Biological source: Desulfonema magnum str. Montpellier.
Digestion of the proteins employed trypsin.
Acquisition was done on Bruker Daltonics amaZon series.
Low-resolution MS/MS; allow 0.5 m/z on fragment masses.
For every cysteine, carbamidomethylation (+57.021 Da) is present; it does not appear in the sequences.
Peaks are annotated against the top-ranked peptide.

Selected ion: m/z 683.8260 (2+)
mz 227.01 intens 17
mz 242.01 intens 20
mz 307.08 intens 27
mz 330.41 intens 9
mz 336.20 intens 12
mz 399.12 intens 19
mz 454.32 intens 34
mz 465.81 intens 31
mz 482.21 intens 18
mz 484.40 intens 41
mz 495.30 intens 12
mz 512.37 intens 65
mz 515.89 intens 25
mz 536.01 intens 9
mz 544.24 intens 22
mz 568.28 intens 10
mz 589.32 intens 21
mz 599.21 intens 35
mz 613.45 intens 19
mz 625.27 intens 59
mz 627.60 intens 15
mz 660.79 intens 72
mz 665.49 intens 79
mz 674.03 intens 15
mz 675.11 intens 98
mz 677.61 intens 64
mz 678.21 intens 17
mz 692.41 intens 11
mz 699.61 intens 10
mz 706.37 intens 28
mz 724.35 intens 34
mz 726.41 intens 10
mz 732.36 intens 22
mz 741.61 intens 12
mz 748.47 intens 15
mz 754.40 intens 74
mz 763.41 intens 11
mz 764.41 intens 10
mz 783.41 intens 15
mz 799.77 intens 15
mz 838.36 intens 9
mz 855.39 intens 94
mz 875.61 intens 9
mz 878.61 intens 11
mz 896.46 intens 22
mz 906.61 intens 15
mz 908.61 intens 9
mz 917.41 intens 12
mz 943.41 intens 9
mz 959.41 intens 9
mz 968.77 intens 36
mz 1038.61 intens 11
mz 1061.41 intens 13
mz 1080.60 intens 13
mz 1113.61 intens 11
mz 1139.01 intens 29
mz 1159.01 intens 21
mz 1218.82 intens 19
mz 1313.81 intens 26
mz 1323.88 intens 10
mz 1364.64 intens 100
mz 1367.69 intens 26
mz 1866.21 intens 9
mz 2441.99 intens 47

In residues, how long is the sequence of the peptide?
12 residues long.

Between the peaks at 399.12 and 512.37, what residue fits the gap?
The distance between the peaks is 113.25, which fits the residue mass of leucine or isoleucine (L/I), 113.08.

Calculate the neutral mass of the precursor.
That works out to 1365.637 Da: (m/z − 1.00728) × 2.

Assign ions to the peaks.
307.08 [y2 +CK], 454.32 [y3 +F], 568.28 [y4 +N], 625.27 [y5 +G], 754.40 [y6 +E], 855.39 [y7 +T], 968.77 [y8 +L], 599.21 [y10(2+) +VE], 627.60 [y11(2+) +G], 399.12 [b4], 512.37 [b5 +L], 613.45 [b6 +T], 838.36 [y7-NH3], 1080.60 [y9-NH3], 724.35 [b7-H2O], 896.46 [b9-NH3], 242.01 [a3], 484.40 [a5], 675.11 [parent-H2O(2+)]

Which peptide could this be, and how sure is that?
* LGVELTEGNFCK | very strong, 99%

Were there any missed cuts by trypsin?
None were missed.

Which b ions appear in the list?
b4, b5 and b6.

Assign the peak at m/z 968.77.
The m/z 968.77 peak is y8, meaning the last 8 residues (LTEGNFCK), charge 1+.